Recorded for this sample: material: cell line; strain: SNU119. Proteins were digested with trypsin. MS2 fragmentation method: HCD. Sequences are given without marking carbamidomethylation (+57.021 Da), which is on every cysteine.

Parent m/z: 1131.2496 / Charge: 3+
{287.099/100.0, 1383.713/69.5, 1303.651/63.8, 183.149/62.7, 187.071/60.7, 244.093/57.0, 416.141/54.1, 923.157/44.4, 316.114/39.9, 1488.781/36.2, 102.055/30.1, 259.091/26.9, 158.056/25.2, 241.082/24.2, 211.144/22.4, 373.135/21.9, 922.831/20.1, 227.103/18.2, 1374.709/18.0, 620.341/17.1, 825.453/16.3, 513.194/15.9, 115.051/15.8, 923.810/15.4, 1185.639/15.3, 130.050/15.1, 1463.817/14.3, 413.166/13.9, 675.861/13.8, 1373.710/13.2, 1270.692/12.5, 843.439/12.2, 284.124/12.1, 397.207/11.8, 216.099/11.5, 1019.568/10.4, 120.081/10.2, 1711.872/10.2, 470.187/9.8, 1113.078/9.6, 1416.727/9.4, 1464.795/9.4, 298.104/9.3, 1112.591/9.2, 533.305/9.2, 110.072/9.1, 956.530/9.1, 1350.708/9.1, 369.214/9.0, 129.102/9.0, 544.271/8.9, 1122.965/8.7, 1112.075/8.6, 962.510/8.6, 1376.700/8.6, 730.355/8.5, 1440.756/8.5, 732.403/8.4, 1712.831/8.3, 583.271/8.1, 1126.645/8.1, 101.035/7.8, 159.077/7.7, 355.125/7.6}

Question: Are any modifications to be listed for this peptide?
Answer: Yes; carbamylation on the N-terminus.

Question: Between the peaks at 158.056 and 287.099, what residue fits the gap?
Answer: The gap is 129.043, which matches glutamate (E), residue mass 129.043.

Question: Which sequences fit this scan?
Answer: (carb)-GGEEPLPEGLFWLLVTGHIPTEEQVSWLSK
Reliability: secure

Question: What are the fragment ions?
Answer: 101.04 is b1; 102.06 is imm. E; 110.07 is imm. H; 120.08 is imm. F; 129.10 is y1-18; 158.06 is b2; 284.12 is internal PEG; 287.10 is b3; 298.10 is internal GEE-18; 316.11 is internal GEE; 397.21 is internal LPEG; 413.17 is internal GEEP; 416.14 is b4; 513.19 is b5; 533.31 is y4; 544.27 is y9-18^2; 620.34 is y5; 730.36 is internal PEGLFW; 962.51 is y17^2; 1112.08 is y19^2; 1185.64 is y20^2; 1270.69 is y22^2; 1303.65 is y11; 1374.71 is y24-18^2; 1383.71 is y24^2; 1416.73 is y12; 1488.78 is y26^2; 1711.87 is y15

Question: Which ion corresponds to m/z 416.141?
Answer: m/z: 416.141 | Ion: b4 | Description: the first 4 residues (GGEE), charge 1+

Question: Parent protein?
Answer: Citrate synthase, mitochondrial (CS, O75390), residues 110 to 139.